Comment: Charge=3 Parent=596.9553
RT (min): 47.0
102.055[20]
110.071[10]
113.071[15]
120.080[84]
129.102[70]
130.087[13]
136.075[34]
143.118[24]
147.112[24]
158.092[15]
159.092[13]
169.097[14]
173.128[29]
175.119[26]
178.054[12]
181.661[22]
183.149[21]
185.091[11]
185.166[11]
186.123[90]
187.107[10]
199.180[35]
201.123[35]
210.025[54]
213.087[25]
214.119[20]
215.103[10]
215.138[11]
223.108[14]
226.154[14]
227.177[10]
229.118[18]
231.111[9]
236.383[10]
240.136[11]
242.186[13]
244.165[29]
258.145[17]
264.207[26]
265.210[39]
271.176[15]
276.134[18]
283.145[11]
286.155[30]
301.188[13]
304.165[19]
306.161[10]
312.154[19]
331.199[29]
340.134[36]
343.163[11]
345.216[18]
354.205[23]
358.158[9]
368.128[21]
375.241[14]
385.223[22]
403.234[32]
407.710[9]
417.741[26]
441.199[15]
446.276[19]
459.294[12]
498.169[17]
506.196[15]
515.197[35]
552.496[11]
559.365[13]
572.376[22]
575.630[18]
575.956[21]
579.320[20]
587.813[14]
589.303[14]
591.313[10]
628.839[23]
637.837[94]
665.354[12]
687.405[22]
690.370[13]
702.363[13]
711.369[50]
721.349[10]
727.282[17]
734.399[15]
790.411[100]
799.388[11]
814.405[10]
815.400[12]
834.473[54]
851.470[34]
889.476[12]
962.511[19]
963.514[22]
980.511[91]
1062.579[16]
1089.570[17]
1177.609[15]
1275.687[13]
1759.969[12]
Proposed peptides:
  (cam)-M(ox)YFPDVEFDIKSPK (0.70)
  anything else (0.30)
Observed mass: 1787.844 Da
Peak assignments: 102.06 [imm. E], 120.08 [imm. F], 129.10 [y1-H2O+], 130.09 [y1-NH3+], 136.08 [imm. Y], 147.11 [y1+], 226.15 [y2-H2O+], 244.17 [y2+], 312.15 [int(PDV)], 331.20 [y3+], 340.13 [a2+], 368.13 [b2+], 417.74 [y7++], 441.20 [int(PDVE)], 459.29 [y4+], 515.20 [b3+], 572.38 [y5+], 589.30 [y10++], 628.84 [y11-H2O++], 637.84 [y11++], 687.41 [y6+], 702.36 [y12-H2O++], 711.37 [y12++], 727.28 [b5+], 834.47 [y7+], 963.51 [y8+], 1062.58 [y9+], 1177.61 [y10+]

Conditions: The sample comes from Mus musculus. Sample conditions: material: keratinocytes; genotype: Cre-inducible TurboID-MAP3K1 transgenic. Proteins were digested with trypsin. Fragmentation was carried out by HCD, with Orbitrap Eclipse as the instrument.